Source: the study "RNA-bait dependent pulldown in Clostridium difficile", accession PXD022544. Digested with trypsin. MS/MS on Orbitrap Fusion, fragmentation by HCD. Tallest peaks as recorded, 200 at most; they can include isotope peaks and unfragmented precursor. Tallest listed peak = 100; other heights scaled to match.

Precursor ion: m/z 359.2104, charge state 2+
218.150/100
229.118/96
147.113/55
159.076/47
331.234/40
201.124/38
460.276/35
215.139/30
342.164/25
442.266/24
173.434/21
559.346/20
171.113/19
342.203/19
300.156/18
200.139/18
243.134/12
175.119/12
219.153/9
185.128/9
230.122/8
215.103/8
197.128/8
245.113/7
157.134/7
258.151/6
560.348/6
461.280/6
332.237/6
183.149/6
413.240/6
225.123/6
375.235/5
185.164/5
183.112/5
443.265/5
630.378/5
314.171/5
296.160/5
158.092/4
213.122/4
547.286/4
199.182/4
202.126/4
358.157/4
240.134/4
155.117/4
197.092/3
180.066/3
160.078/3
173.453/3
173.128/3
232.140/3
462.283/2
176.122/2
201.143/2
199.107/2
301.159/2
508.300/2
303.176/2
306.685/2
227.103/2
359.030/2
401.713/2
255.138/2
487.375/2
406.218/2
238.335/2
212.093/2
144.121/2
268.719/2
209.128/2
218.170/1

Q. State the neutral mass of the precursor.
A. 716.406 Da, found by subtracting 1.00728 from the m/z and multiplying the difference by 2.

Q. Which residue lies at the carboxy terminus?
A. Lysine (K)

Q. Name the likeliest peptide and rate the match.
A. SAVEIAK
Confidence: near certain
Alternative assignments: none in contention

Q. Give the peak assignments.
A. 147.113: y1+; 157.134: int IA-CO; 159.076: b2+; 160.078: b2+ isotope; 171.113: int AV; 185.128: int IA; 200.139: y2-H2O+; 201.124: y2-NH3+; 201.143: y2-H2O+ isotope; 202.126: y2-NH3+ isotope; 215.139: int EI-CO; 218.150: y2+; 219.153: y2+ isotope; 225.123: int EI-H2O; 229.118: int VE; 230.122: int VE isotope; 240.134: b3-H2O+; 243.134: int EI; 296.160: int EIA-H2O; 300.156: int AVE; 301.159: int AVE isotope; 314.171: int EIA; 331.234: y3+; 332.237: y3+ isotope; 342.203: int VEI; 413.240: int AVEI; 442.266: y4-H2O+; 460.276: y4+; 461.280: y4+ isotope; 462.283: y4+ 2nd isotope; 559.346: y5+; 560.348: y5+ isotope; 630.378: y6+

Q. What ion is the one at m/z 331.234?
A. m/z 331.234 is identified as y3+, representing the last 3 residues (IAK), charge 1+.